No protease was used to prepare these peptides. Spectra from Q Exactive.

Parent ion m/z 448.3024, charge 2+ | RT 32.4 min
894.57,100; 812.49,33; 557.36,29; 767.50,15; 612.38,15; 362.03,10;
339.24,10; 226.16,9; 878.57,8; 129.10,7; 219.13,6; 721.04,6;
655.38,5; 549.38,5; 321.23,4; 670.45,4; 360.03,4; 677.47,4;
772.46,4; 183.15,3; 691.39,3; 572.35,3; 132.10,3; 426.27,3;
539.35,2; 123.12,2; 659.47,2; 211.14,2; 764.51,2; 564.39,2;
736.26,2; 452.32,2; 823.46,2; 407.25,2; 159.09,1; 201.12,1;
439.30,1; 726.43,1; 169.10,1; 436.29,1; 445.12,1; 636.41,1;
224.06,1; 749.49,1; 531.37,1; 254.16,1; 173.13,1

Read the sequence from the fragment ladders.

Precursor record: m/z 448.3024 | charge 2+ | neutral mass 894.590 Da.

Here is the y series, read from the C-terminus and starting from water plus a proton (19.018):
y1 132.10: +113.08 = L/I
y2 219.13: +87.03 = S
y? 557.36: +338.23 = an unread stretch
y? 670.45: +113.09 = L/I
y? 767.50: +97.05 = P
Subtract the last y ion from the whole peptide (MH+): 128.10 = K

Stepping through the b ions from the N-terminus, beginning from a proton (1.007):
b2 226.16: +225.15 = a gap (could be K + P, in either order)
b3 339.24: +113.08 = L/I
b4 436.29: +97.05 = P
b6 677.47: +241.18 = a gap (could be K + L/I, in either order)
b7 764.51: +87.04 = S
What is left from the last b ion to MH+ less water: 113.08 = L/I

Combined: KPLP(241.18 Da)SL. These steps give only the mass of each gap. I and L are not distinguished.

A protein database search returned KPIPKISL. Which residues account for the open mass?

KI accounts for the 241.18 gap (calc. 241.179).
Whole peptide: calculated 894.590 Da, measured 894.590.

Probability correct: 99%
Fragment assignments: 557.36 -> y5; 767.50 -> y7; 339.24 -> b3; 226.16 -> b2; 219.13 -> y2; 549.38 -> int(PIPKI); 321.23 -> b3-H2O; 670.45 -> y6; 677.47 -> b6; 132.10 -> y1; 426.27 -> int(PKIS); 539.35 -> y5-H2O; 659.47 -> b6-H2O; 764.51 -> b7; 452.32 -> int(IPKI); 201.12 -> y2-H2O; 439.30 -> p-H2O^2; 436.29 -> b4; 636.41 -> int(PIPKIS); 749.49 -> y7-H2O